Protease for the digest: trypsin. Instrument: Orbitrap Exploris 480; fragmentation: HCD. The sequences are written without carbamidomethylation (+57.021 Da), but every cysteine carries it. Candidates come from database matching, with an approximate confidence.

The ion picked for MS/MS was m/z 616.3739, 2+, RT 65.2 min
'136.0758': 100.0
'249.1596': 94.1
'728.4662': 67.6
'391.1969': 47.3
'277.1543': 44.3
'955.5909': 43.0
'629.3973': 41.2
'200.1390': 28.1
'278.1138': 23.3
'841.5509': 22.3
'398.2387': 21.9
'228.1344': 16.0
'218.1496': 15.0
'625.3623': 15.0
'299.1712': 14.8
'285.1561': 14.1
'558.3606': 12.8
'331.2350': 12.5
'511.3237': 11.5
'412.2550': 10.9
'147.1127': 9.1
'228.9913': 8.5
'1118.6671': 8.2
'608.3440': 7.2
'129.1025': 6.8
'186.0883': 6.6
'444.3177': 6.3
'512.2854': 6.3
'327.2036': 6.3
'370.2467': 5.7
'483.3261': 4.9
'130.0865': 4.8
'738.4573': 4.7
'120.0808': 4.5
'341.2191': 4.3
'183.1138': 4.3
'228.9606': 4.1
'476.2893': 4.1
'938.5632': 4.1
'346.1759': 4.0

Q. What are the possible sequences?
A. LYNIVANLIAK (very high)

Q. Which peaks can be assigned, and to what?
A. 147.1127 y1; 218.1496 y2; 331.2350 y3; 444.3177 y4; 558.3606 y5; 629.3973 y6; 728.4662 y7; 841.5509 y8; 955.5909 y9; 277.1543 b2; 391.1969 b3; 129.1025 y1-H2O; 130.0865 y1-NH3; 200.1390 y2-H2O; 938.5632 y9-NH3; 249.1596 a2; 186.0883 internal AN; 228.1344 internal NI; 278.1138 internal YN; 285.1561 internal VAN; 299.1712 internal ANL; 327.2036 internal NIV; 341.2191 internal NLI; 398.2387 internal NIVA; 412.2550 internal ANLI; 136.0758 imm Y

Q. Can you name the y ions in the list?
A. y1, y2, y3, y4, y5, y6, y7, y8 and y9.

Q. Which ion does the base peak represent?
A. What appears at m/z 136.0758 is imm Y, namely the immonium ion of tyrosine.

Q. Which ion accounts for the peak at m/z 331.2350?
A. m/z 331.2350 corresponds to y3, i.e. the last 3 residues (IAK), charge 1+.

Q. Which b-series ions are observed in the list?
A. b2 and b3.